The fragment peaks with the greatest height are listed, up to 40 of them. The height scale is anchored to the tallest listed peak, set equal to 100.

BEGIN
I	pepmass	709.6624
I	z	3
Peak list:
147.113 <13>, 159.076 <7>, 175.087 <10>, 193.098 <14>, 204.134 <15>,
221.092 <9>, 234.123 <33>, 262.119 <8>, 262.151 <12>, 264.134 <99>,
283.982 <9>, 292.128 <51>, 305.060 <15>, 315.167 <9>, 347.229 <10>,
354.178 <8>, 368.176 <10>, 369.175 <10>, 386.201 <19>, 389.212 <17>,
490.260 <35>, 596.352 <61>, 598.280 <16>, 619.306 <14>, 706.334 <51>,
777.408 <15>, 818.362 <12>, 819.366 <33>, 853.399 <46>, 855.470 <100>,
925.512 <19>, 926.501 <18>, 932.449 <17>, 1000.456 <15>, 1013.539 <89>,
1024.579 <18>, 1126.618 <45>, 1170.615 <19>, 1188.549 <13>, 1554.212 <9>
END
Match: KAADPDHGFSTFFSETGQGK, probability 0.99
Modified residues: none
Chemical formula: C94H135N25O32
Explained intensity: 36%
Organism: Verticillium dahliae
Measured neutral mass: 2125.965 Da
Marked peaks: y1+ = 147.113, y2+ = 204.134, y4+ = 389.212, y5+ = 490.260, y6+ = 619.306, y7+ = 706.334, y8+ = 853.399, y9+ = 1000.456, y11+ = 1188.549, b4+ = 386.201, b6+ = 598.280, b7++ = 368.176, b15++ = 819.366, y3-NH3+ = 315.167, b4-NH3+ = 369.175, int(GFS) = 292.128

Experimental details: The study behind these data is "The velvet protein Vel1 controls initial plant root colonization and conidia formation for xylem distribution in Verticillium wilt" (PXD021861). Taxonomy: Verticillium dahliae JR2. Conditions of this sample: strain: JR2; material: mycelium; medium: potato dextrose medium; time: 72 h growth; extract: GFP-Trap affinity pull-down. For digestion, trypsin was used. Spectrometer: Q Exactive HF. The peak lists were processed by MaxQuant, which moves fragments of known charge to their 1+ m/z.